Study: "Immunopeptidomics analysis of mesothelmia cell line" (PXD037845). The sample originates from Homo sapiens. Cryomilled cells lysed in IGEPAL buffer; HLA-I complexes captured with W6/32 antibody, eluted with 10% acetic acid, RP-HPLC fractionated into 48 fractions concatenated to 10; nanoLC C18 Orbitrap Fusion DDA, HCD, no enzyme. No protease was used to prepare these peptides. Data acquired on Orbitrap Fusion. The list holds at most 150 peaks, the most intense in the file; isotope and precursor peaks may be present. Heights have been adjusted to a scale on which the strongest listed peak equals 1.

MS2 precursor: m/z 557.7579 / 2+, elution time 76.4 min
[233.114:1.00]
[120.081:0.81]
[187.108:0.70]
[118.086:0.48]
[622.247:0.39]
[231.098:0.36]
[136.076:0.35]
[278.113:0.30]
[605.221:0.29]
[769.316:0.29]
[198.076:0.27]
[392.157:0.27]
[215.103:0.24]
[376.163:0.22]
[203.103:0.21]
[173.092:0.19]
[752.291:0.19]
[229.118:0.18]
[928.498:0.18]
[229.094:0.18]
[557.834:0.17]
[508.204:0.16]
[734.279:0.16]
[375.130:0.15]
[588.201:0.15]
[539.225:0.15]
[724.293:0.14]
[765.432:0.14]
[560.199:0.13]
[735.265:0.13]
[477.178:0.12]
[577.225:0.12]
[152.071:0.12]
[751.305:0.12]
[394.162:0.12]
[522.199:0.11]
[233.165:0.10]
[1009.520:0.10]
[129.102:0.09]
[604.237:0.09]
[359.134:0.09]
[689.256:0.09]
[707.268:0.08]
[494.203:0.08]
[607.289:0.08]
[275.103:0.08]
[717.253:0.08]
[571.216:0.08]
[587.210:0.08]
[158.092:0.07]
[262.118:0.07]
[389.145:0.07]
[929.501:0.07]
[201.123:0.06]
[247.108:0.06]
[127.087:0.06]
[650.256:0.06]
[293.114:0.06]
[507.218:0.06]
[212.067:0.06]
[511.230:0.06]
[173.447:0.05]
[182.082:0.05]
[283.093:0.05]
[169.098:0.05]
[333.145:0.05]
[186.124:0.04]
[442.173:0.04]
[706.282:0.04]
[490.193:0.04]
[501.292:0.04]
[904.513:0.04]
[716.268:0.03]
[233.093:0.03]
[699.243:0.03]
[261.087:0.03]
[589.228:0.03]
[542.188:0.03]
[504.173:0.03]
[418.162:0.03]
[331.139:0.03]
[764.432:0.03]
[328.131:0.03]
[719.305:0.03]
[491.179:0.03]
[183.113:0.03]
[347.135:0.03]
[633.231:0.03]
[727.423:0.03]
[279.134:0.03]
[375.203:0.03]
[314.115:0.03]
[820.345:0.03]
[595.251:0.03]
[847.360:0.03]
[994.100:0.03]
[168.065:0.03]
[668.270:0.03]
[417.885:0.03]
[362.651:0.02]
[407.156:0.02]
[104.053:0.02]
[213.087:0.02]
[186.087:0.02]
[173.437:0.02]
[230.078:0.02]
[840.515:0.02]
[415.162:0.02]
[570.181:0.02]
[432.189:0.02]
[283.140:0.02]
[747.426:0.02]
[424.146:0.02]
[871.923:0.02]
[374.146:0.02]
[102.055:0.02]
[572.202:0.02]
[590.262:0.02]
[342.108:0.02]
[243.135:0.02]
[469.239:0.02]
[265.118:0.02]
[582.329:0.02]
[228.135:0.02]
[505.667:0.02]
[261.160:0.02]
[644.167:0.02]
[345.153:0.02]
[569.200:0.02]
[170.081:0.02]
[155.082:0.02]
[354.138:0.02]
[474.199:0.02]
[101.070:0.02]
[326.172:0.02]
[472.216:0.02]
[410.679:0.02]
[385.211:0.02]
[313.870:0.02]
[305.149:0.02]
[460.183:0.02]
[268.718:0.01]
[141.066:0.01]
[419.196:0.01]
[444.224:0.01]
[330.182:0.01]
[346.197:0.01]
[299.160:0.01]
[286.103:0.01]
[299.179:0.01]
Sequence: TEYNNFIDV
Estimated confidence: high
Modified residues: none | Elemental formula: C50H71N11O18 | Theoretical neutral mass: 1113.4979 Da | Cleavages seen: 7 of 8 | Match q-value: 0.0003 | Source protein: Tyrosine-protein kinase Fer (FER, P16591) | Precursor neutral mass: 1113.501 Da
Peak annotations:
* 118.086 = y1
* 233.114 = y2
* 346.197 = y3
* 231.098 = b2
* 394.162 = b3
* 508.204 = b4
* 622.247 = b5
* 769.316 = b6
* 215.103 = y2-H2O
* 213.087 = b2-H2O
* 490.193 = b4-H2O
* 491.179 = b4-NH3
* 604.237 = b5-H2O
* 605.221 = b5-NH3
* 751.305 = b6-H2O
* 752.291 = b6-NH3
* 203.103 = a2
* 201.123 = int(ID-CO)
* 229.094 = int(NN)
* 229.118 = int(ID)
* 233.165 = int(FI-CO)
* 261.160 = int(FI)
* 262.118 = int(NF)
* 265.118 = int(EY-CO)
* 275.103 = int(EY-H2O)
* 278.113 = int(YN)
* 293.114 = int(EY)
* 375.203 = int(NFI)
* 376.163 = int(NNF)
* 389.145 = int(EYN-H2O)
* 392.157 = int(YNN)
* 407.156 = int(EYN)
* 539.225 = int(YNNF)
* 102.055 = imm. E
* 120.081 = imm. F
* 136.076 = imm. Y